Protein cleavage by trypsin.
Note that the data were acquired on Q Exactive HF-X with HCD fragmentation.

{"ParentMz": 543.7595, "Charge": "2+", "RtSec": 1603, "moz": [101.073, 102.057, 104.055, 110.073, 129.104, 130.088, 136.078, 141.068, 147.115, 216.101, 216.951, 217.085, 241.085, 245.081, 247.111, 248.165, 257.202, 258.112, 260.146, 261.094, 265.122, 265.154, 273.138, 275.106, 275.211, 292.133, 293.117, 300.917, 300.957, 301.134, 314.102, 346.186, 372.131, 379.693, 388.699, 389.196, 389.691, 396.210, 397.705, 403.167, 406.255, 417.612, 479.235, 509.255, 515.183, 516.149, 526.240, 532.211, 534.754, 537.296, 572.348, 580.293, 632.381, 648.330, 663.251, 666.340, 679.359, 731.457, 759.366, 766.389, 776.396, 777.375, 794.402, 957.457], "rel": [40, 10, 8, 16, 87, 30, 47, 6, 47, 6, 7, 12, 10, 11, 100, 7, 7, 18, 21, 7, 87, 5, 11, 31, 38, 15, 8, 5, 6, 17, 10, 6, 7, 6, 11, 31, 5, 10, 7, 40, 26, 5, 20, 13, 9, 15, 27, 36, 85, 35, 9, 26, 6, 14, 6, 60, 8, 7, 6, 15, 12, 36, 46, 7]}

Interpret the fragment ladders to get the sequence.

Precursor m/z = 543.7595, charge = 2+, neutral mass = 1085.504 Da.

y series (read from the C-terminus; start 19.018, water plus a proton):
y1 147.115: +128.097 = K
y2 275.211: +128.096 = K
y3 406.255: +131.044 = M
y4 537.296: +131.041 = M
y5 666.340: +129.044 = E
y6 794.402: +128.062 = Q
y7 957.457: +163.055 = Y
Subtracting the last y ion from MH+: 129.05 = E

EYQEMMKK is the matched peptide, and its calculated mass is 1085.489 Da.

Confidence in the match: secure
Identified fragments:
129.104 → y1-18
265.122 → a2
534.754 → prec-18^2
666.340 → y5
147.115 → y1
136.078 → immonium Y
794.402 → y6
403.167 → b3-18
101.073 → immonium Q
275.211 → y2
777.375 → y6-17
532.211 → b4-18
537.296 → y4
275.106 → b2-18
130.088 → y1-17
406.255 → y3
260.146 → internal-MK
479.235 → y7^2
258.112 → internal-QE
292.133 → internal-YQ
648.330 → y5-18
776.396 → y6-18
388.699 → y6-18^2
102.057 → a1
104.055 → immonium M
293.117 → b2
397.705 → y6^2
261.094 → internal-EM
257.202 → y2-18
957.457 → y7
663.251 → b5-18